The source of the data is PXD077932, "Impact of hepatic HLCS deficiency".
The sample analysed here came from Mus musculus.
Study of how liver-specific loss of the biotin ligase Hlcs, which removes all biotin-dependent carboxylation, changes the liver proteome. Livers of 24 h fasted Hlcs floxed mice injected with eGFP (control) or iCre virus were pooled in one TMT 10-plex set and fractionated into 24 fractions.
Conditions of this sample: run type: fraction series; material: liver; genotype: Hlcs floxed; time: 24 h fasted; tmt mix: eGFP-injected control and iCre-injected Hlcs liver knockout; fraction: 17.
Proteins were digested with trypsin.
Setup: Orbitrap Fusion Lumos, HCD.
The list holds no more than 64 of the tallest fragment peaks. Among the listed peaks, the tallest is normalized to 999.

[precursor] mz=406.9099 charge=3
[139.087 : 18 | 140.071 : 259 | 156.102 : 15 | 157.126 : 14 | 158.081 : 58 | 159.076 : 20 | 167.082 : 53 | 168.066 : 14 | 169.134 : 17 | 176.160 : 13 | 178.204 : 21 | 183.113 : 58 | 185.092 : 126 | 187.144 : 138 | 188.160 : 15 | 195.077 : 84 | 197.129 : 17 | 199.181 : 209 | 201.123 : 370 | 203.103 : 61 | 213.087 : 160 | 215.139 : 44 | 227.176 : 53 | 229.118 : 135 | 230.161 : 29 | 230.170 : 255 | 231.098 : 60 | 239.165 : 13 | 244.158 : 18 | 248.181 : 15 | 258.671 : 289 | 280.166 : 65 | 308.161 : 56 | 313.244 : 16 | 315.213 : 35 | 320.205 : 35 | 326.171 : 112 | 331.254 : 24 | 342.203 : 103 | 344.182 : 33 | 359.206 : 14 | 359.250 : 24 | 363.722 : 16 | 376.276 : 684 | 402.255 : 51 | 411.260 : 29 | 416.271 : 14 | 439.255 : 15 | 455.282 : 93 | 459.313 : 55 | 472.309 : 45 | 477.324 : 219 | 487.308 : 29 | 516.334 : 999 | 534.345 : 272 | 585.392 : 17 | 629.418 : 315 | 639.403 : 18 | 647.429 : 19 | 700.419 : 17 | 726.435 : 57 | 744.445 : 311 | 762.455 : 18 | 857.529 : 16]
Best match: ETLIDLGTK(+229.16)
Probability correct: 99%
Other candidates: none close
PTMs: a TMT 6/10/11-plex tag on K9
Monoisotopic mass: 1217.7070 Da
Intensity explained: 79%
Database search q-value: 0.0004
Protein's organism: Mus musculus
Measured neutral mass: 1217.708 Da
Stretches of unproven order: E1-T2
Peaks accounted for: {"516.334": "y3-H2O", "376.276": "y1", "201.123": "internal ID-CO", "629.418": "y4-H2O", "744.445": "y5-H2O", "258.671": "y3-H2O(2+)", "534.345": "y3", "230.170": "tag ion", "477.324": "y2", "199.181": "internal LI-CO", "213.087": "b2-H2O", "187.144": "internal TL-CO", "229.118": "internal ID", "326.171": "b3-H2O", "342.203": "internal LID", "203.103": "a2", "231.098": "b2", "459.313": "y2-H2O", "227.176": "internal LI", "215.139": "internal TL", "315.213": "y4-H2O(2+)", "344.182": "b3", "230.161": "y2-H2O(2+)", "359.250": "y1-NH3", "159.076": "internal GT", "647.429": "y4", "762.455": "y5", "197.129": "internal TL-H2O", "857.529": "y6-H2O", "439.255": "b4-H2O", "239.165": "y2(2+)"}